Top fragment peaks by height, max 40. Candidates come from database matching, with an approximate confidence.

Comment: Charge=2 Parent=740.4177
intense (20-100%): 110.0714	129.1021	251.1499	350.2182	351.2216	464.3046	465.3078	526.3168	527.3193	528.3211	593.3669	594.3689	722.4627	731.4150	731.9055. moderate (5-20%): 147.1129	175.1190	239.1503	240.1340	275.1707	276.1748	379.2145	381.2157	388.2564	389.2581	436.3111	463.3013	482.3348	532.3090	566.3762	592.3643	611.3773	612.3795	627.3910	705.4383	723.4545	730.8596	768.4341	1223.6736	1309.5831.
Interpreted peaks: 110.07 imm. H, 129.10 y1-H2O, 147.11 y1, 239.15 b2-H2O, 240.13 b2-NH3, 532.31 y5, 731.42 precursor-H2O++, 731.91 precursor-NH3++, 768.43 y7, 1223.67 y11
Proposed peptide: QKLQDVHVAEGKK
Confidence: good
Error: +0.2 ppm | Explained intensity: 21% | Cleavages seen: 4 of 12 | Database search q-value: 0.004 | From protein: Myosin light chain kinase, smooth muscle (MYLK, Q15746) | Location: 1102-1114 | Species: Homo sapiens | Precursor neutral mass: 1478.821 Da | Residues the ladder does not order: Q1-K2, L3-V6, H7-V8, A9-K12

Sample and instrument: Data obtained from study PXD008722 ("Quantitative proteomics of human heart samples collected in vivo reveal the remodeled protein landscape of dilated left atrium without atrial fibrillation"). The origin of the sample is Homo sapiens. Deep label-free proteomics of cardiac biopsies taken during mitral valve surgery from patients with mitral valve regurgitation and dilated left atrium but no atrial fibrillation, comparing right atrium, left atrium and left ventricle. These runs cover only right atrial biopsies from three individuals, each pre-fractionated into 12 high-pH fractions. enzyme=trypsin. MS2 spectra: HCD, acquired on Q Exactive.